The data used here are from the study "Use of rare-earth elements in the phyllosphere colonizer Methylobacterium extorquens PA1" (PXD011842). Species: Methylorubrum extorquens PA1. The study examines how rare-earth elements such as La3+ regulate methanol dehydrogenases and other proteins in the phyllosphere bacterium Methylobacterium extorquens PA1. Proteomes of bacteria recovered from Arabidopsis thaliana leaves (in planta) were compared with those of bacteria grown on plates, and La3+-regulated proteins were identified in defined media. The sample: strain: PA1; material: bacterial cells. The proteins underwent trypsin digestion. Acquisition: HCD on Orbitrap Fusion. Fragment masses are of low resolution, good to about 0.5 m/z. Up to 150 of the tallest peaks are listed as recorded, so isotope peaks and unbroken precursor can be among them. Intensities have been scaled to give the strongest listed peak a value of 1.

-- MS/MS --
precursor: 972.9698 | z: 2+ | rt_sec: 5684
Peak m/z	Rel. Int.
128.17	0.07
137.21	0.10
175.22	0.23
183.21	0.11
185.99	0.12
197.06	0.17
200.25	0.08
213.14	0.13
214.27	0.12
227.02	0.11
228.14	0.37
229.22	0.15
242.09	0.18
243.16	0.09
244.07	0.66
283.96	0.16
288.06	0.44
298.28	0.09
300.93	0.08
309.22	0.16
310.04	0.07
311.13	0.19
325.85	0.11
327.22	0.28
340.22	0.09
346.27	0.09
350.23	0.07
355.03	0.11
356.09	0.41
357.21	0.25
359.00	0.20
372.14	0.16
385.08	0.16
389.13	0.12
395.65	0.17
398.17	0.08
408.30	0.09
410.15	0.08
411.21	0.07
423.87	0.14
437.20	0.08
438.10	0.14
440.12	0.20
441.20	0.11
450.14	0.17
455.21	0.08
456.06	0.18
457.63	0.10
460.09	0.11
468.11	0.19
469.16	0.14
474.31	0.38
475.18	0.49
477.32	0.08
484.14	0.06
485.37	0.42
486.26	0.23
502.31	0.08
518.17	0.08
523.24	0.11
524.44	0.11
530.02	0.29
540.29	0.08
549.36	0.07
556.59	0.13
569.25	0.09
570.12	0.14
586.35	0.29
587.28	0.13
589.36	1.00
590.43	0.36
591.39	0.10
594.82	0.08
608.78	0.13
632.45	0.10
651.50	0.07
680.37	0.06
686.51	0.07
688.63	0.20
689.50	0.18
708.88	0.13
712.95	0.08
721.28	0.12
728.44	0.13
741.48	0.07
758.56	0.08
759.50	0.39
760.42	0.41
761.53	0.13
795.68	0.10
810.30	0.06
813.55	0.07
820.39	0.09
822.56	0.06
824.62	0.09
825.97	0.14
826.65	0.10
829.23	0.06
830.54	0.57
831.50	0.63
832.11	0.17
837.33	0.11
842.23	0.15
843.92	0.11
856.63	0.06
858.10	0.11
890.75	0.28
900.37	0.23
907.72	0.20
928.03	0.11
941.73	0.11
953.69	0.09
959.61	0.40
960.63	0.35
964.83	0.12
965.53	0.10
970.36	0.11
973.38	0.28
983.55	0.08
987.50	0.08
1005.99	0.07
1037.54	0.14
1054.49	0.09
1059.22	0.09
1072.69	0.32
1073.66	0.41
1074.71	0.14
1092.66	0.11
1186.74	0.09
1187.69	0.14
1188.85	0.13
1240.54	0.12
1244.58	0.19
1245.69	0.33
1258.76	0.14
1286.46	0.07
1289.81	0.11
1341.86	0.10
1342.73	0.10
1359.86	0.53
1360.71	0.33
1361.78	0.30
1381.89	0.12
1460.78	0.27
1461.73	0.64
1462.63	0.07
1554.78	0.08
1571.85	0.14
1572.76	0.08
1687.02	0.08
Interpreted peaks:
y1 +R 175.22
y3 +WL 474.31
y4 +D 589.36
y6 +AV 759.50
y7 +A 830.54
y8 +E 959.61
y9 +L 1072.69
y10 +D 1187.69
y11 +G 1244.58
y12 +N(+0.98) 1359.86
y12^2+ 680.37
y13 +T 1460.78
y14^2+ +E 795.68
b3 +GAL 242.09
b4 +N 356.09
b5 +E 485.37
b6 +T 586.35
b8 +N(+0.98)G 758.56
b12 1186.74
y7-17 813.55
y12-17 1342.73
y14-18 1571.85
b6-17 569.25
b6 isotope 587.28
y4 isotope 590.43
y10 isotope 1188.85
y12 isotope 1360.71
Interpretation: GALNETN(+0.98)GDLEAAVDWLR
Certainty: good, 85%
Calculated mass: 1943.9225 Da; Matched intensity: 29%; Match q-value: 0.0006; Protein match: Elongation factor Ts (tsf, A9W4G4); Protein positions: 25-42; Order not shown by the fragments: G1-L3, A13-V14, W16-L17